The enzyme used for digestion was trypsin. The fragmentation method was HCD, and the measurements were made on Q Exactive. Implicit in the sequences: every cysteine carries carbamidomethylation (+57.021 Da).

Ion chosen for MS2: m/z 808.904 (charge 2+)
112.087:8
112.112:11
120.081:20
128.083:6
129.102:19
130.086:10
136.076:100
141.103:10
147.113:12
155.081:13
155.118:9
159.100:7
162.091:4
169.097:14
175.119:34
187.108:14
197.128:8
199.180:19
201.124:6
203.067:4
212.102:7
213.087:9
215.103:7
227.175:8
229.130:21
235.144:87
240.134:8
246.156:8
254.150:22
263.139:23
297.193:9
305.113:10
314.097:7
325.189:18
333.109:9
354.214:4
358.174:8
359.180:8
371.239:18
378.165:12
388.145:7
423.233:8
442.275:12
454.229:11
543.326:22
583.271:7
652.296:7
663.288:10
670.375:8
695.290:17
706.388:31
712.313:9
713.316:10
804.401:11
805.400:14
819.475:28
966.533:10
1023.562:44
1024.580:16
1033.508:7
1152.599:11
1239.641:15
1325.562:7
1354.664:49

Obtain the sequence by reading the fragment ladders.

Precursor at m/z 808.904 and 2+, hence neutral mass 1615.793 Da.

y series, C-terminal residue first, counted from water plus a proton (19.018):
y1 175.119: +156.101 = R
y3 371.239: +196.120 = possibly P + V (order not shown)
y4 442.275: +71.036 = A
y5 543.326: +101.051 = T
y6 706.388: +163.062 = Y
y7 819.475: +113.087 = L/I
y8 966.533: +147.058 = F
y9 1023.562: +57.029 = G
y10 1152.599: +129.037 = E
y11 1239.641: +87.042 = S
y12 1354.664: +115.023 = D
Last y -> MH+ (whole peptide): 262.14 = possibly V + Y (order not shown)

b ladder (N-terminus first), start = proton (1.007):
b2 263.139: +262.132 = possibly V + Y (order not shown)
b3 378.165: +115.026 = D

Partial sequence: {262.132}DSEGFLYTA{196.120}R. L = Leu or Ile.

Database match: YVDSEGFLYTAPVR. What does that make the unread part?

YV weighs 262.132, for the gap of 262.132.
PV weighs 196.121, for the gap of 196.120.
The peptide's calculated mass is 1615.788 Da.

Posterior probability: 0.99
Matched peaks:
ion	m/z
imm. Y	136.076
a2	235.144
y12	1354.664
y9	1023.562
y1	175.119
y6	706.388
y7	819.475
b2	263.139
y5	543.326
imm. F	120.081
y3	371.239
y11	1239.641
int AP	169.097
int VD-CO	187.108
b3	378.165
y4	442.275
y10	1152.599
int AP-CO	141.103
y8	966.533
int PV	197.128
imm. R-NH3	112.087
int VD	215.103
y3-NH3	354.214
int DS	203.067